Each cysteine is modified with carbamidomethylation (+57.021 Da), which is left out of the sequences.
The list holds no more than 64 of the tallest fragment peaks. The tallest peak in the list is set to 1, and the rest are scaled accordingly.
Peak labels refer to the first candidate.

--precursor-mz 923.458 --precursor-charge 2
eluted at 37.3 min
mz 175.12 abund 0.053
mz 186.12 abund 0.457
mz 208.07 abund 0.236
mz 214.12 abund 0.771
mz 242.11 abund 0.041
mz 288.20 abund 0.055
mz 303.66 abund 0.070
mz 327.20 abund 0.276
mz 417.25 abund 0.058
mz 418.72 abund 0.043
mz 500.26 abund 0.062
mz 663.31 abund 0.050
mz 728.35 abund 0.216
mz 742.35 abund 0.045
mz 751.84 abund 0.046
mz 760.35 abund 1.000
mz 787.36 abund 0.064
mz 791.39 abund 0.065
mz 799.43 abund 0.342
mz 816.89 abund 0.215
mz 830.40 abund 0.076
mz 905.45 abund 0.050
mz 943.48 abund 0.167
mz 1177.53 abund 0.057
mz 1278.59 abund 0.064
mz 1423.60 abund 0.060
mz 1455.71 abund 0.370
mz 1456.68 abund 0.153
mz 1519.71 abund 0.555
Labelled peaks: {"175.12": "y1", "186.12": "a2", "214.12": "b2", "242.11": "internal PGS", "288.20": "y2", "327.20": "b3", "417.25": "y3", "728.35": "y15-CH4SO(2+)", "751.84": "y15-NH3(2+)", "760.35": "y15(2+)", "799.43": "y7", "816.89": "y16(2+)", "943.48": "y9", "1177.53": "y11", "1278.59": "y12", "1455.71": "y15-CH4SO", "1519.71": "y15"}
Peptide call: NVLPGSTSM[+15.9949]GSPGIDEIR (confidence 99%)
Monoisotopic mass: 1844.8938 Da; Share of listed intensity explained: 83%; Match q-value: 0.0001; Neutral mass: 1844.901 Da

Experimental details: Sampled organism(s): Burkholderia sp. H5.7(2011). Sample details: strain: SRS-46; genome: SAMN08567954; material: cells; treatment: untreated (no uranium); dose: 0 µM uranium; time: 1 day; medium: 4 M medium with 0.04% yeast extract. The digesting enzyme was trypsin. MS used: Q Exactive.